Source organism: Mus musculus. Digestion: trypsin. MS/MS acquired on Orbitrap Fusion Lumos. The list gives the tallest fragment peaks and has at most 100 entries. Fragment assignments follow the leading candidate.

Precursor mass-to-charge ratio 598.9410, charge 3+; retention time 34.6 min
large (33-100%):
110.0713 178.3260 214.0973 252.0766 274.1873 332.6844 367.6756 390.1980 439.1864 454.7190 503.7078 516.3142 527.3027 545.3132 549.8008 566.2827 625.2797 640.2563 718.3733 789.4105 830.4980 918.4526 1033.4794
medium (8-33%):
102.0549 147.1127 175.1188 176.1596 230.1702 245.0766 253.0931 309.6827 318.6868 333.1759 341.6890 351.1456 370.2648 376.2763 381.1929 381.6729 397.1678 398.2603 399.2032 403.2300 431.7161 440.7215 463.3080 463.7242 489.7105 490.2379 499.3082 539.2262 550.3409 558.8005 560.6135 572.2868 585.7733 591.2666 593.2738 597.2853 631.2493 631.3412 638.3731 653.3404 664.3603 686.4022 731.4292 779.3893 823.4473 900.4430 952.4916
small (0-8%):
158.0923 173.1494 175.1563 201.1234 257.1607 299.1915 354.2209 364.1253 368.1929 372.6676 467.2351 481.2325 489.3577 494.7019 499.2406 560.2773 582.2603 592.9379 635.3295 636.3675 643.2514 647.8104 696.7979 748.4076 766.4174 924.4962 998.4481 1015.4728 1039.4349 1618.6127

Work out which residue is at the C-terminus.
Arginine, i.e. R.

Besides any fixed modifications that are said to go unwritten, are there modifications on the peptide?
Yes, the peptide carries a TMT 6/10/11-plex tag on the N-terminus and phosphorylation on S1.

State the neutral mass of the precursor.
In daltons, 1793.801, from (m/z − 1.00728) × 3.

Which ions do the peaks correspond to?
y1	175.1188
y2	274.1873
y3	403.2300
y4	516.3142
y5	631.3412
y6	718.3733
y7	789.4105
y8	918.4526
y9	1033.4794
y10²⁺	585.7733
b1	397.1678
b3	625.2797
b4²⁺	381.6729
b5²⁺	439.1864
b6²⁺	503.7078
b7²⁺	539.2262
b9²⁺	640.2563
b10²⁺	696.7979
y1-NH3	158.0923
y2-NH3	257.1607
y8-H2O	900.4430
y9-H2O	1015.4728
b2-H3PO4	398.2603
b3-H3PO4	527.3027
b4-H3PO4	664.3603
b4-H3PO4²⁺	332.6844
b4-H2O²⁺	372.6676
b5-H3PO4	779.3893
b5-H3PO4²⁺	390.1980
b6-H3PO4²⁺	454.7190
b6-H2O²⁺	494.7019
b7-H3PO4²⁺	490.2379
b9-H3PO4²⁺	591.2666
b9-H2O²⁺	631.2493
b10-H3PO4²⁺	647.8104
a3	597.2853
p-H3PO4³⁺	566.2827
p-H2O³⁺	592.9379
int. DE	245.0766
int. HD	253.0931
immonium E	102.0549
immonium H	110.0713
tag ion	230.1702
p-H2O³⁺ M+1	593.2738

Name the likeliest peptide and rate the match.
[TMT6plex]-S[Phospho]VEHDEASDLEVR (confidence 99%)

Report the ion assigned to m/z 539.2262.
At m/z 539.2262: b7²⁺, corresponding to the first 7 residues (SVEHDEA), charge 2+.

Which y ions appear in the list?
y1, y2, y3, y4, y5, y6, y7, y8, y9 and y10.

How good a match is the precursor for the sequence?
Calculated m/z: 598.9418; error: -1.3 ppm.